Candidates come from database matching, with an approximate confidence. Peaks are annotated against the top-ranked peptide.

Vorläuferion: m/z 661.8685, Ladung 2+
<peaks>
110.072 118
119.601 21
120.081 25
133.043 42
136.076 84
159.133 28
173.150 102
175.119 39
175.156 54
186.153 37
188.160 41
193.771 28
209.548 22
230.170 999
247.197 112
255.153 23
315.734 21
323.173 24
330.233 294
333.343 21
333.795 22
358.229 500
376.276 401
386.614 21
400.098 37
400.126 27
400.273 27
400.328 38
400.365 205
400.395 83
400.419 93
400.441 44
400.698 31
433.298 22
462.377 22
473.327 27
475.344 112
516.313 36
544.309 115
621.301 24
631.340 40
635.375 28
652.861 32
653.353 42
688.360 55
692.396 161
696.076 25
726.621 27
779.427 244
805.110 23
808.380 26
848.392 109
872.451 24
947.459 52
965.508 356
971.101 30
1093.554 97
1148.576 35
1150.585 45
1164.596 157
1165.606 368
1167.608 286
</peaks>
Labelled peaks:
  133.043 Imm-C(cam)
  230.170 tag ion
  330.233 a1
  358.229 b1
  376.276 y1
  475.344 y2
  516.313 a2
  544.309 b2
  631.340 b3
  635.375 y3
  652.861 parent-H2O++
  653.353 parent-NH3++
  688.360 b4
  692.396 y4
  779.427 y5
  848.392 b5
  947.459 b6
  965.508 y6
Best hit: [TMT6plex]-QWSGC[Carbamidomethyl]VK[TMT6plex] (0.99)
Explained intensity: 58% | Cleavages seen: 6 of 6 | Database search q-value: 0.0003 | Protein match: Phospholipid scramblase (Plscr2, A0A8I6AEL2) | Position in protein: 272-278 | Precursor neutral mass: 1321.722 Da | Stretches of unproven order: none

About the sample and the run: The sample under study is from Rattus norvegicus. The protein sample was treated with trypsin for digestion. Mass spectrometer Q Exactive, fragmentation HCD.